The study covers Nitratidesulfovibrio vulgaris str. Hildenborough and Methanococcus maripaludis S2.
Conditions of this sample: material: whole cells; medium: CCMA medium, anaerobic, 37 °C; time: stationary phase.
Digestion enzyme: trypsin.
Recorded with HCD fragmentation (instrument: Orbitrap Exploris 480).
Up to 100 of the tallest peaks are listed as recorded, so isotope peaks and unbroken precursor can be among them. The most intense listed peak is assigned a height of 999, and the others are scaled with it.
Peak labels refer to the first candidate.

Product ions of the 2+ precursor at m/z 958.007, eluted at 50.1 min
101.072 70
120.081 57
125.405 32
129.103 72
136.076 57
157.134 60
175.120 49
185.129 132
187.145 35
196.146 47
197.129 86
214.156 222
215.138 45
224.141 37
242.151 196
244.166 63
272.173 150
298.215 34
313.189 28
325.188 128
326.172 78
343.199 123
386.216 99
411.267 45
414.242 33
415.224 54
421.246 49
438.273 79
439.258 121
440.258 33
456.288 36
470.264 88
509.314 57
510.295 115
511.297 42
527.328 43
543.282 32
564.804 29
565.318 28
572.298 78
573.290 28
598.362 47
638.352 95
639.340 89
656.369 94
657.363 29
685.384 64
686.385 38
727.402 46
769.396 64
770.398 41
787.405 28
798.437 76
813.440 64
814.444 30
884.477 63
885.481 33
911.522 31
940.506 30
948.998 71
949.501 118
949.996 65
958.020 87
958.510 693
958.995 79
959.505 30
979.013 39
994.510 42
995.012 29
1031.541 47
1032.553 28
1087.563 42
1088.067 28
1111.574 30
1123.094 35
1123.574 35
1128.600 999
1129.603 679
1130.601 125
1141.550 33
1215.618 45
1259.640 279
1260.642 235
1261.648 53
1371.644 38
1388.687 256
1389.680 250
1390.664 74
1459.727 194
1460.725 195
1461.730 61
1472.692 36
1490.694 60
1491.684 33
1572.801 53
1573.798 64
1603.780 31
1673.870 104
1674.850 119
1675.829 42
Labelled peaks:
175.120	y1
272.173	y2
386.216	y3
572.298	y4
685.384	y5
813.440	y6
884.477	y7
1128.600	y9
564.804	y9²⁺
1259.640	y10
1388.687	y11
1459.727	y12
1572.801	y13
242.151	b2
343.199	b3
456.288	b4
656.369	b6
787.405	b7
1111.574	y9-NH3
224.141	b2-H2O
325.188	b3-H2O
326.172	b3-NH3
438.273	b4-H2O
439.258	b4-NH3
509.314	b5-H2O
510.295	b5-NH3
638.352	b6-H2O
639.340	b6-NH3
769.396	b7-H2O
101.072	a1
214.156	a2
948.998	precursor-H2O²⁺
157.134	internal LA-CO
185.129	internal LA
313.189	internal AQL
120.081	Imm-F
440.258	b4-NH3 M+1
511.297	b5-NH3 M+1
686.385	y5 M+1
770.398	b7-H2O M+1
814.444	y6 M+1
885.481	y7 M+1
949.501	precursor-H2O²⁺ M+1
949.996	precursor-H2O²⁺ M+2
1129.603	y9 M+1
1130.601	y9 M+2
1260.642	y10 M+1
1261.648	y10 M+2
1389.680	y11 M+1
1460.725	y12 M+1
1461.730	y12 M+2
1573.798	y13 M+1
Top candidate: QITLAEMPFAQLWNPR, high, 99%
Chemical formula: C88H135N23O23S
Calculated monoisotopic mass: 1913.9822 Da
Explained intensity: 69%
Bonds covered: 13 of 15
Protein: Homocysteine biosynthesis enzyme sulfur-incorporation domain-containing protein (DVU_2938, Q727B7)
Protein positions: 153-168
Organism: Nitratidesulfovibrio vulgaris
Neutral mass: 1913.999 Da